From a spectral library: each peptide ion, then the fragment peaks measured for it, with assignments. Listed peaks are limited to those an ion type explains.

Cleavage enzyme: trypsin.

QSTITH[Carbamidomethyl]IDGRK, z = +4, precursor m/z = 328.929
295.165 [38] y7+++;
324.428 [49] precursor-H2O++++;
360.231 [60] y3;
413.205 [23] b4-NH3;
475.268 [56] y4;
524.253 [11] TH[Carbamidomethyl]ID internal;
570.326 [11] y5-H2O;
571.325 [12] y5-NH3;
588.349 [16] y5;
782.432 [33] y6;
883.485 [100] y7;
996.553 [43] y8
ID confidence: fairly confident

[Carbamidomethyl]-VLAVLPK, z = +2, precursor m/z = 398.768
70.065 [10] P immonium;
72.081 [16] V immonium;
84.081 [26] K-NH3 immonium;
86.096 [19] L/I immonium;
101.107 [1] K immonium;
129.102 [100] a1;
130.086 [3] y1-NH3;
147.113 [7] y1;
171.112 [4] AV internal;
185.129 [2] LA internal;
226.155 [8] y2-H2O;
242.186 [25] a2;
244.165 [45] y2;
270.181 [4] b2;
284.196 [8] LAV internal;
341.219 [5] b3;
357.250 [7] y3;
527.356 [12] y5;
640.438 [4] y6
ID confidence: fairly confident

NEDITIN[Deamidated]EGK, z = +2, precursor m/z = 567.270
84.044 [24] E-H2O immonium;
84.081 [39] K-NH3 immonium;
86.096 [100] L/I immonium;
87.055 [34] a1;
88.039 [78] D immonium;
102.055 [41] E immonium;
129.102 [34] y1-H2O;
130.086 [9] y1-NH3;
147.112 [9] y1;
201.123 [7] DI-CO internal;
204.133 [45] y2;
215.139 [6] IT internal;
216.098 [57] a2;
226.082 [41] b2-H2O;
227.067 [6] b2-NH3;
229.119 [6] DI internal;
244.093 [53] b2;
315.166 [11] y3-H2O;
330.166 [7] DIT internal;
333.176 [31] y3;
359.120 [46] b3;
448.204 [35] y4;
561.288 [27] y5;
662.334 [73] y6;
775.425 [9] y7;
890.449 [39] y8
ID confidence: confident

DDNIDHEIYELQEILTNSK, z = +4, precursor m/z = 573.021
86.099 [29] L/I immonium;
225.123 [24] y4++;
449.240 [71] y4;
562.320 [73] y5;
622.757 [18] b10++;
675.413 [24] y6;
710.284 [13] b6;
804.434 [47] y7;
952.392 [100] b8;
1115.470 [35] b9;
1244.504 [88] b10;
1357.609 [12] b11
ID confidence: confident